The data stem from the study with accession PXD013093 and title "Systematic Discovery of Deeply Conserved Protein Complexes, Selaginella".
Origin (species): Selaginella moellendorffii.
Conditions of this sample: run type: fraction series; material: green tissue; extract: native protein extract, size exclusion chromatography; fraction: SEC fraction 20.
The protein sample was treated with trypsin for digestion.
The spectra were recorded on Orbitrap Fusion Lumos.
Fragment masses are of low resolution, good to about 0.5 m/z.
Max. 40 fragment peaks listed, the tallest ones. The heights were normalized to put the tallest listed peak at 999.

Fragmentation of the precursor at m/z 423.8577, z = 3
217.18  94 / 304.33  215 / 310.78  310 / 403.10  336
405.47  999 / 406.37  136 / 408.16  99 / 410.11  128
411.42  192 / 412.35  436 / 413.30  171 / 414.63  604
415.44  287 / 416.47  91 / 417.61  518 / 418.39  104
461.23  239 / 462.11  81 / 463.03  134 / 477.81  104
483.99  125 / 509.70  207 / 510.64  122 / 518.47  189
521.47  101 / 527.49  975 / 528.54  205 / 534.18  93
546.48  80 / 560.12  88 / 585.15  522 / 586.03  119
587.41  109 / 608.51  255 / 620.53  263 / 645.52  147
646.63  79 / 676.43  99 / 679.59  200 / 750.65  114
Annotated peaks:
| m/z | ion |
|---|---|
| 304.33 | y2 |
| 518.47 | y4 |
| 405.47 | y6^2 |
| 463.03 | y7^2 |
| 527.49 | y8^2 |
| 585.15 | y9^2 |
| 217.18 | b2 |
| 461.23 | b4 |
| 483.99 | b8^2 |
| 462.11 | b4 isotope |
First choice: TDEDYKVDER
ID confidence: 99%
Competing matches: -
Precursor error: -0.6 ppm | Backbone bonds with an ion: 6 of 9 | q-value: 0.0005 | Residues whose order the peaks leave open: Y5-K6, V7-D8, E9-R10